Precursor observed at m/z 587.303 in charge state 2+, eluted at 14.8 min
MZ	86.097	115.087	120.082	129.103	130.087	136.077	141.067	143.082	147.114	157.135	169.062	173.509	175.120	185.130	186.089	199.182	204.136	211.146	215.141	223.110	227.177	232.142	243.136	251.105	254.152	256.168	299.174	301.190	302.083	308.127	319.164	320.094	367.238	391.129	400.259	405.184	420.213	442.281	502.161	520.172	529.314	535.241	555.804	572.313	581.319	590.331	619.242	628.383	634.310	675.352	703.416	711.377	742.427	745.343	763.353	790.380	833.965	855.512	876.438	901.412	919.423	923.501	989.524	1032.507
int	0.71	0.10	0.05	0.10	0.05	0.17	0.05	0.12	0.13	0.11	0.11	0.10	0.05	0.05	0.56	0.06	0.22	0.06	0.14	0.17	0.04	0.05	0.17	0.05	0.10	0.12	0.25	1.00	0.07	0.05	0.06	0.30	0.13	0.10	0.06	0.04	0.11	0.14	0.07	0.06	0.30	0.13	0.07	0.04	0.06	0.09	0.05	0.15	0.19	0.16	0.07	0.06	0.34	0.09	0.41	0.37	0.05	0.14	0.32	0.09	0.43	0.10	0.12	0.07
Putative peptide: SYGYLTVTNR
How sure: very strong
Other contenders: none close
PTMs: none; Matched intensity: 15%; Bonds covered: 5 of 9; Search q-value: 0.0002; Taxon: Saccharomyces cerevisiae; Neutral mass: 1172.591 Da; Order not fixed by the main ion series: S1-Y2, T6-N9
Explained peaks: imm(L/I) (86.097) | a2 (223.110) | imm(Y) (136.077) | y8 (923.501) | y5 (590.331) | y6 (703.416) | y1 (175.120) | b3 (308.127) | b2 (251.105)

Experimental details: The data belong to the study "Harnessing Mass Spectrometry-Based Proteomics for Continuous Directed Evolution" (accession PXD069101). Sample from Saccharomyces cerevisiae. Sample details: method: nano C18 LC, Orbitrap Fusion DDA, label-free. Protease for the digest: trypsin. Fragmentation by HCD.